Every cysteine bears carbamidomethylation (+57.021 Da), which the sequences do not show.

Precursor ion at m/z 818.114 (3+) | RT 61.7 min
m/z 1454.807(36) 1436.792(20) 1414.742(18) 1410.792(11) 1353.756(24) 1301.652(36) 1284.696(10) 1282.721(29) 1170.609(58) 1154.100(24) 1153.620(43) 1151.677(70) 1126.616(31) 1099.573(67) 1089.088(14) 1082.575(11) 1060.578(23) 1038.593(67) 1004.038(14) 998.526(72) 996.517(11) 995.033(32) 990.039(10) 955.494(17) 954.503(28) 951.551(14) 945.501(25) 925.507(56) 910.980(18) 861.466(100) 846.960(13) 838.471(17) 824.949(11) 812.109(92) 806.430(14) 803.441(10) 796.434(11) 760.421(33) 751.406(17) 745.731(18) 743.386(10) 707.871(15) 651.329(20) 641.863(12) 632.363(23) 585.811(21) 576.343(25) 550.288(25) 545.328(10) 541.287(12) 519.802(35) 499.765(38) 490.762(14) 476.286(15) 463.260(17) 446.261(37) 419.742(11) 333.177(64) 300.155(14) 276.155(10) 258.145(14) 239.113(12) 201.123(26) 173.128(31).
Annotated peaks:
- y2+ +EK, 276.155
- y3+ +G, 333.177
- y4+ +L, 446.261
- y5+ +V, 545.328
- y6+ +S, 632.363
- y7+ +Q, 760.421
- y8+ +T, 861.466
- y9+ +H, 998.526
- y9++, 499.765
- y10+ +T, 1099.573
- y10++, 550.288
- y11+ +A, 1170.609
- y11++, 585.811
- y12+ +M, 1301.652
- y12++, 651.329
- y13+ +L, 1414.742
- y13++, 707.871
- y20++, 1126.616
- y20+++, 751.406
- b2+ +VT, 201.123
- b8+, 925.507
- b8++, 463.260
- b9+ +I, 1038.593
- b9++, 519.802
- b10+ +L, 1151.677
- b10++, 576.343
- b11+ +M, 1282.721
- b11++, 641.863
- b12+ +A, 1353.756
- b13+ +T, 1454.807
- b14++ +H, 796.434
- b15++ +T, 846.960
- b16++ +Q, 910.980
- b17++ +S, 954.503
- b18++ +V, 1004.038
- b19++ +L, 1060.578
- b20++ +G, 1089.088
- b21++ +E, 1153.620
- y2-H2O+, 258.145
- y7-NH3+, 743.386
- y9-H2O++, 490.762
- y10-H2O++, 541.287
- b13-H2O+, 1436.792
- b17-H2O++, 945.501
- b18-H2O++, 995.033
- a2+, 173.128
- p-H2O+++, 812.109
- internal TH, 239.113
- internal LGE, 300.155
Matches:
* VTPQRTEIILMATHTQSVLGEK (99%)
Bond coverage: 15 of 21
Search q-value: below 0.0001
Protein: 40S ribosomal protein S3 (100114225, A0A7M7GAL4)
Protein positions: 42-63
Taxon: Nasonia vitripennis
Neutral mass: 2451.320 Da
Order not fixed by the main ion series: V1-T2, P3-I8

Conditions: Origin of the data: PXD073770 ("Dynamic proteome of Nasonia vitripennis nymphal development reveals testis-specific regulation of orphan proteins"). The sample analysed here came from Nasonia vitripennis. Proteins were proteolysed with trypsin. The peptides were measured on Q Exactive HF.